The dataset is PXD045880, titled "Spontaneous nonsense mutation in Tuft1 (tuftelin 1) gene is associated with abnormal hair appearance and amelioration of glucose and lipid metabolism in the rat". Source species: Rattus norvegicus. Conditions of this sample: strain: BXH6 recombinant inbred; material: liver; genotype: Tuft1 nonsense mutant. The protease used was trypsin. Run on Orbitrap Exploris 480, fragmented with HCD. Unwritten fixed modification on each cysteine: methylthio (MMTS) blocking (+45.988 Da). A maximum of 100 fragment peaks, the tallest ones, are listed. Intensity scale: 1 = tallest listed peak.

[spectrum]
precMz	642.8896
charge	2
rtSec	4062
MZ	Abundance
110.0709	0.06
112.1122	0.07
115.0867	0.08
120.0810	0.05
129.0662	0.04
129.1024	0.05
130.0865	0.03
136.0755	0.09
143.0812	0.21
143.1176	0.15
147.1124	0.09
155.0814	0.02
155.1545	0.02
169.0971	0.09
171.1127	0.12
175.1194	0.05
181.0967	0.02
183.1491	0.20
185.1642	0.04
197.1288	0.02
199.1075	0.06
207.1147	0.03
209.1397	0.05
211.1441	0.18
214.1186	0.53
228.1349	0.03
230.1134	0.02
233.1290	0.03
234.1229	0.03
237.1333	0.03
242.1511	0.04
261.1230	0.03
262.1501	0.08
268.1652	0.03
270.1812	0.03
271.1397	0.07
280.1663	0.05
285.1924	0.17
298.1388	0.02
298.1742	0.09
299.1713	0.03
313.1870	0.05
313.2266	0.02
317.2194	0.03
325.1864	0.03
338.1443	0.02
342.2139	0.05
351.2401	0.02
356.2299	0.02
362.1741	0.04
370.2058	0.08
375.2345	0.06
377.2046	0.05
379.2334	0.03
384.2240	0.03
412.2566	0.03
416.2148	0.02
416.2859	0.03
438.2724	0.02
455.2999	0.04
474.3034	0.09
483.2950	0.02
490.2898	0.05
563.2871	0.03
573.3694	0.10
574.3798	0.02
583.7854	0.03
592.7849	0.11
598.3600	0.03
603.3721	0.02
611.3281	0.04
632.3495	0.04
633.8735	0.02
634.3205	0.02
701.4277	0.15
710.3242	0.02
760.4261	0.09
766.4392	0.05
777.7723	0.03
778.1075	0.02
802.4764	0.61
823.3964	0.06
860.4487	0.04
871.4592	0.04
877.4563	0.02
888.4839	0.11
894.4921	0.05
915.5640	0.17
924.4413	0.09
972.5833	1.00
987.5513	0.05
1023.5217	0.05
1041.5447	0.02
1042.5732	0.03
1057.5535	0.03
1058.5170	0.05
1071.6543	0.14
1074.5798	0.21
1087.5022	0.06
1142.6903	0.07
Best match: AAAVGITQVVISR
How sure: secure
PTMs: none
Calculated monoisotopic mass: 1283.7561 Da
Error: +6.6 ppm
Matched intensity: 55%
Backbone bonds with an ion: 11 of 12
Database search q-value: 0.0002
Taxon: Rattus norvegicus
Order taken from the database: none
Matched peaks:
- a2, 115.0867
- b2, 143.0812
- int AV-CO, 143.1176
- int AV, 171.1127
- y1, 175.1194
- b3, 214.1186
- int QV, 228.1349
- int TQ, 230.1134
- int AAV, 242.1511
- y2, 262.1501
- int VGI, 270.1812
- a4, 285.1924
- int AAVG, 299.1713
- b4, 313.1870
- y6-H2O 2+, 342.2139
- b5, 370.2058
- y3, 375.2345
- a6, 455.2999
- y4, 474.3034
- b6, 483.2950
- y5, 573.3694
- y12-H2O 2+, 598.3600
- precursor-H2O 2+, 633.8735
- y6, 701.4277
- y7, 802.4764
- y8, 915.5640
- y9, 972.5833
- y10, 1071.6543
- y11, 1142.6903